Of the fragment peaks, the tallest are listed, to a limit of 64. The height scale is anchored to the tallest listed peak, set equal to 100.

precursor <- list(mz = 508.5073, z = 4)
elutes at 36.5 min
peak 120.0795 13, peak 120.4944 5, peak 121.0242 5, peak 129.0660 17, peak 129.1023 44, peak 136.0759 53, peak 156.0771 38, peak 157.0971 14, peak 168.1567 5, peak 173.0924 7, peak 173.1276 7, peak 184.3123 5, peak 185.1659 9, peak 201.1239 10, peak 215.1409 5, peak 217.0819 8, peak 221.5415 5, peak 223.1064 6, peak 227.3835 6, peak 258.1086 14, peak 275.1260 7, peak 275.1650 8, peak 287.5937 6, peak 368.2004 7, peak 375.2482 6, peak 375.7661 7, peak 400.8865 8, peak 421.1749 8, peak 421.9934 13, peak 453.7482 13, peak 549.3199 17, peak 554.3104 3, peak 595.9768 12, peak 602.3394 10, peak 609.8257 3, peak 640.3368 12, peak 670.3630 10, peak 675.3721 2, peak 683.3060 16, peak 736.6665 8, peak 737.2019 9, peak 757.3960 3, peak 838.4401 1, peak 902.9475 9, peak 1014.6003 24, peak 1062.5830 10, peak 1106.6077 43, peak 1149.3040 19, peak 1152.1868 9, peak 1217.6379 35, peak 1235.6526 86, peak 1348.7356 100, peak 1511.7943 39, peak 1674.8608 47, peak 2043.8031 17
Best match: VGAEYYLESLNKDKKHH
Est. probability: 0.99
Alternatives: nothing close
Modifications: none
Elemental formula: C91H139N25O28
Calculated mass: 2030.0221 Da
Precursor mass error: -10.8 ppm
Bond coverage: 9 of 16
Protein match: NADH dehydrogenase [ubiquinone] 1 beta subcomplex subunit 3 (NDUFB3, O43676)
Location: 82-98
Protein's organism: Homo sapiens
Measured neutral mass: 2030.000 Da
Assigned peaks: 156.0771 -> y1, 549.3199 -> y4, 275.1650 -> y4(2+), 453.7482 -> y7(2+), 1106.6077 -> y9, 1235.6526 -> y10, 1348.7356 -> y11, 1511.7943 -> y12, 1674.8608 -> y13, 157.0971 -> b2, 683.3060 -> b6, 275.1260 -> y2-H2O, 1217.6379 -> y10-H2O, 129.1023 -> a2, 129.0660 -> internal GA, 173.1276 -> internal SL-CO, 201.1239 -> internal SL, 217.0819 -> internal ES, 258.1086 -> internal GAE, 421.1749 -> internal GAEY, 136.0759 -> imm(Y)

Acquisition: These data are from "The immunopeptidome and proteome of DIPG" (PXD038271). The biological material was derived from Homo sapiens. Recorded for this sample: strain: SU-DIPG35; material: cultured cells; health: diffuse intrinsic pontine glioma; medium: tumor stem medium; extract: HLA-A2 peptide pull-down (BB7.2); method: Q Exactive Plus, nanoLC-MS/MS DDA. Peptides analyzed as is, no protease digest.